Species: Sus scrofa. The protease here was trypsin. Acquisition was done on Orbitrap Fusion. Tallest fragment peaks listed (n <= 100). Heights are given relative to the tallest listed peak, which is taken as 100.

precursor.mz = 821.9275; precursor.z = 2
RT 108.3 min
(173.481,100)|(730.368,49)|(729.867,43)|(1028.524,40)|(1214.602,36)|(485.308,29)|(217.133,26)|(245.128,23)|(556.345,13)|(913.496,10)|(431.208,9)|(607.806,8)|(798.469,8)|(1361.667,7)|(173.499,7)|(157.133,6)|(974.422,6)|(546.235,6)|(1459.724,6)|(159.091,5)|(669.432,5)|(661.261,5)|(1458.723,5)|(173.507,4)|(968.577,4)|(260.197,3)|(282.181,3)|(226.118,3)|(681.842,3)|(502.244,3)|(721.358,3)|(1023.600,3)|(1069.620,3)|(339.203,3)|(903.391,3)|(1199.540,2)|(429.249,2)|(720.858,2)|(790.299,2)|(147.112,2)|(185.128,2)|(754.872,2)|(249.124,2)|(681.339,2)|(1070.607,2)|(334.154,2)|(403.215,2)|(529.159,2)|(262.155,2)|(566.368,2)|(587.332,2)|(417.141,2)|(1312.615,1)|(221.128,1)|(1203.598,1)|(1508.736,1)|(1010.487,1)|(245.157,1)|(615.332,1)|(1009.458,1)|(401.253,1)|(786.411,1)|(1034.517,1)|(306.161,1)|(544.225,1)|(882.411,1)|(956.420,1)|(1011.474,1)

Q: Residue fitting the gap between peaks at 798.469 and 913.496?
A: The peaks are 115.027 apart, matching aspartate (D) with residue mass 115.027.

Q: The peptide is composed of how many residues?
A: 14 residues.

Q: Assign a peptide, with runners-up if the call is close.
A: ALPFWN[+0.9840]DEIAPQIK
How sure: 99%

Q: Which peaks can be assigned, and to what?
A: 147.112 -> y1+, 157.133 -> a2+, 159.091 -> Imm-W, 185.128 -> b2+, 217.133 -> int PF-CO, 226.118 -> int PQ, 245.128 -> int PF, 260.197 -> y2+, 282.181 -> b3+, 306.161 -> int FW-CO, 334.154 -> int FW, 339.203 -> int PQI, 401.253 -> a4+, 417.141 -> int WN[+0.9840]D, 429.249 -> b4+, 431.208 -> int PFW, 485.308 -> y4+, 546.235 -> int PFWN[+0.9840], 556.345 -> y5+, 587.332 -> a5+, 607.806 -> y10++, 615.332 -> b5+, 661.261 -> int PFWN[+0.9840]D, 669.432 -> y6+, 681.339 -> y11++, 720.858 -> y12-H2O++, 721.358 -> y12-NH3++, 729.867 -> y12++, 730.368 -> y12++ isotope, 786.411 -> y13++, 790.299 -> int PFWN[+0.9840]DE, 798.469 -> y7+, 913.496 -> y8+, 956.420 -> b8-H2O+, 974.422 -> b8+, 1028.524 -> y9+, 1214.602 -> y10+, 1361.667 -> y11+, 1458.723 -> y12+, 1459.724 -> y12+ isotope